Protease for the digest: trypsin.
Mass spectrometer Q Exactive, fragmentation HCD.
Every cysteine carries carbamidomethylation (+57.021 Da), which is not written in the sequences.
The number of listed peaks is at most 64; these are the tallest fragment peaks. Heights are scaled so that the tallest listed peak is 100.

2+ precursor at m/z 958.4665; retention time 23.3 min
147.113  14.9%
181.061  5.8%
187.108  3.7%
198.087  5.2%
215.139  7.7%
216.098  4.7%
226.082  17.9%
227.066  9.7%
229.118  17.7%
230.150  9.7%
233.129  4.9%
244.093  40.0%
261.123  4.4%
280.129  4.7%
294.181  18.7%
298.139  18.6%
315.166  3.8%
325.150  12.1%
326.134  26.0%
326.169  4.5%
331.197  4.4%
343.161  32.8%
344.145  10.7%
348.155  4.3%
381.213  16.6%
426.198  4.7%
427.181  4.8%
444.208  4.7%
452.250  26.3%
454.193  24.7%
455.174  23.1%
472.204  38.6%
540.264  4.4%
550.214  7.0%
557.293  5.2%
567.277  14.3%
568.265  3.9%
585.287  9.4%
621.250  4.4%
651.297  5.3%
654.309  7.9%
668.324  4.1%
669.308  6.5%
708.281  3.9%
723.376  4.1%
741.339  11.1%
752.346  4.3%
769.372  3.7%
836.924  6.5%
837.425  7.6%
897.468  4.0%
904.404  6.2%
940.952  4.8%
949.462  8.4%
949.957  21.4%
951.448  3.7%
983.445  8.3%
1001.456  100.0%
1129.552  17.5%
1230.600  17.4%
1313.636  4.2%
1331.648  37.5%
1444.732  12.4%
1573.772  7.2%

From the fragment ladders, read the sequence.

The precursor at m/z 958.4665, charge 2+, has a neutral mass of 1914.918 Da.

y series from the C-terminal end, starting value H2O + H+ (19.018):
y1 147.113: +128.095 = K
y2 294.181: +147.068 = F
y3 381.213: +87.032 = S
y4 452.250: +71.037 = A
y5 567.277: +115.027 = D
y6 654.309: +87.032 = S
y7 741.339: +87.030 = S
y8 904.404: +163.065 = Y
y9 1001.456: +97.052 = P
y10 1129.552: +128.096 = K
y11 1230.600: +101.048 = T
y12 1331.648: +101.048 = T
y13 1444.732: +113.084 = L/I
y14 1573.772: +129.040 = E
Subtract the last y ion from the whole peptide (MH+): 342.15 = a stretch that the mass alone does not identify

b ions in order from the N-terminus, measured from a proton (1.007):
b2 244.093: +243.086 = a gap, perhaps D + Q, or E + N, or G + W
b3 343.161: +99.068 = V
b4 472.204: +129.043 = E
b5 585.287: +113.083 = L/I

These steps get as far as [243.086 Da]VELTTKPYSSDASFK, leaving the gaps open. I and L are not distinguished.

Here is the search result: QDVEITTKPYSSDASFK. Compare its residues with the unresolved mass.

QD weighs 243.086, for the gap of 243.086.
Its calculated mass is 1914.921 Da, and the precursor gives 1914.918.

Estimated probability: 99%
Fragment matches: 1001.456: y9; 244.093: b2; 472.204: b4; 1331.648: y12; 343.161: b3; 452.250: y4; 326.134: b3-NH3; 454.193: b4-H2O; 455.174: b4-NH3; 949.957: prec-NH3^2+; 294.181: y2; 226.082: b2-H2O; 229.118: internal-VE; 1129.552: y10; 1230.600: y11; 381.213: y3; 147.113: y1; 567.277: y5; 1444.732: y13; 325.150: b3-H2O; 741.339: y7; 344.145: internal-DVE; 227.066: b2-NH3; 230.150: internal-TK; 585.287: b5; 949.462: prec-H2O^2+; 983.445: y9-H2O; 654.309: y6; 215.139: internal-IT; 837.425: y15^2+ 13C; 1573.772: y14; 550.214: internal-PYSSD; 669.308: b6-NH3; 836.924: y15^2+; 904.404: y8; 557.293: a5; 233.129: internal-PY-CO; 444.208: a4; 216.098: a2; 621.250: internal-PYSSDA; 261.123: internal-PY; 331.197: internal-TTK; 348.155: internal-PYS; 1313.636: y12-H2O; 668.324: b6-H2O; 897.468: b8-H2O; 568.265: b5-NH3; 315.166: a3; 769.372: b7-H2O